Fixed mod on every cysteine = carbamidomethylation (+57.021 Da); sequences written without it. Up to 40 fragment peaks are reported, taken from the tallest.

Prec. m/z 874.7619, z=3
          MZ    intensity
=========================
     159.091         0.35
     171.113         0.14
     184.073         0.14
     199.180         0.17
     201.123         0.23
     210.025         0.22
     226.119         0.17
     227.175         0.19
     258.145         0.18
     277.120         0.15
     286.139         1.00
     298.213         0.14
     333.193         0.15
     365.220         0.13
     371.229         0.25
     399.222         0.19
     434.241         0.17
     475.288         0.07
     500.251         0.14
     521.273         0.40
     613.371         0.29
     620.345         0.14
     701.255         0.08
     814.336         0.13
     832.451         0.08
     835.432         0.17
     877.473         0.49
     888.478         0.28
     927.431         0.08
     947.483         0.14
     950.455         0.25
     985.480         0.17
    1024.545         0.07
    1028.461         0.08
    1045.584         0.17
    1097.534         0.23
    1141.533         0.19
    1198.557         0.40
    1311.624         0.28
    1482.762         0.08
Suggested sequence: LGDLVEDDHFGLITFDNTVSTWK (prob. 0.99)
Calculated monoisotopic mass: 2621.2649 Da
Error: -0.4 ppm
Matched intensity: 61%
Backbone bonds with an ion: 13 of 22
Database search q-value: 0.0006
From protein: Inter-alpha-trypsin inhibitor heavy chain H3 isoform X1 (LOC106583443, A0A1S3P657)
Protein positions: 298-320
Cleavage: one end was not made by the enzyme
Residues the ladder does not order: L1-G2, V5-F10, I13-T14, N17-T18, W22-K23
Fragment annotation: {"y2": 333.193, "y3": 434.241, "y4": 521.273, "y5": 620.345, "y7": 835.432, "y8": 950.455, "y9": 1097.534, "b2": 171.113, "b3": 286.139, "b4": 399.222, "b10": 1141.533, "b11": 1198.557, "b12": 1311.624, "a3": 258.145, "a4": 371.229, "int. LI-CO": 199.180, "int. TV": 201.123, "int. LI": 227.175, "imm W": 159.091}

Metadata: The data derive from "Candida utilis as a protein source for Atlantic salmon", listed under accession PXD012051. Organism: Salmo salar. Conditions of this sample: material: blood plasma. The digest was prepared with trypsin. Instrument used: Q Exactive.